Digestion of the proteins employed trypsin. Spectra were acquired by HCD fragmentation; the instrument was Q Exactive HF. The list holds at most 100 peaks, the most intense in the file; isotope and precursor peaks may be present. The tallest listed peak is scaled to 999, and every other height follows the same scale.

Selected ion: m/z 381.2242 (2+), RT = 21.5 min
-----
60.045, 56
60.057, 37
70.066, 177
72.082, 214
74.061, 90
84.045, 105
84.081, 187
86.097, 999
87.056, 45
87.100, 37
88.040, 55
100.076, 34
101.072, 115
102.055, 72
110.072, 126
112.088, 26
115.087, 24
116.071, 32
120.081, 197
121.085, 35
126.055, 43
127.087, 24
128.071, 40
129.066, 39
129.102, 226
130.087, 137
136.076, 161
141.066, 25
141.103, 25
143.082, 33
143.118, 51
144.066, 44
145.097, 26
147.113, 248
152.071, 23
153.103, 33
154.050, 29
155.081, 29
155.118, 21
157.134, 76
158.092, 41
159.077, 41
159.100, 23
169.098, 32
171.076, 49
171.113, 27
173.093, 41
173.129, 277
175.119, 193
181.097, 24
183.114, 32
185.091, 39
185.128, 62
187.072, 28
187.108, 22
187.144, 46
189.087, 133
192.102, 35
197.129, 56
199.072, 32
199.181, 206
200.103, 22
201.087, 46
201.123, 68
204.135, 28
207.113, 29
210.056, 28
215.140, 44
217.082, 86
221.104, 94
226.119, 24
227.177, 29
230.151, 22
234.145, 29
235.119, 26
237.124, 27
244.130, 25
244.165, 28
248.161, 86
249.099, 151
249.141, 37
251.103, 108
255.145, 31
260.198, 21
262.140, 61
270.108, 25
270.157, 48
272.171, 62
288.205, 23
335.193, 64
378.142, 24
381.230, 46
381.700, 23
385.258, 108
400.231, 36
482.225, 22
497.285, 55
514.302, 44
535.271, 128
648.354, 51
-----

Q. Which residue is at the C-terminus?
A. Lysine [K].

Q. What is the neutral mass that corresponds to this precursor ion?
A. 760.434 Da, the result of (m/z minus 1.00728) times 2.

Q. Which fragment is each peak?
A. {"60.05": "Imm-S", "74.06": "Imm-T", "84.05": "Imm-E-H2O", "84.08": "Imm-K-NH3", "86.10": "Imm-L/I", "87.10": "Imm-L/I M+1", "102.06": "Imm-E", "129.10": "y1-H2O", "130.09": "y1-NH3", "147.11": "y1", "199.18": "a2", "227.18": "b2", "230.15": "y2-H2O", "248.16": "y2", "335.19": "y3", "535.27": "y5", "648.35": "y6"}

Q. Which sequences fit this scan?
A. LLAESTK
Confidence in the match: probable

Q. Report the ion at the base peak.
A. m/z 86.097 is Imm-L/I: the immonium ion of leucine or isoleucine.

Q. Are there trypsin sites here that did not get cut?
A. None present.

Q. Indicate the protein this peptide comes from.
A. Protein HTATIP2 (C33F10.14, Q5DX36, Caenorhabditis elegans), residues 20 to 26.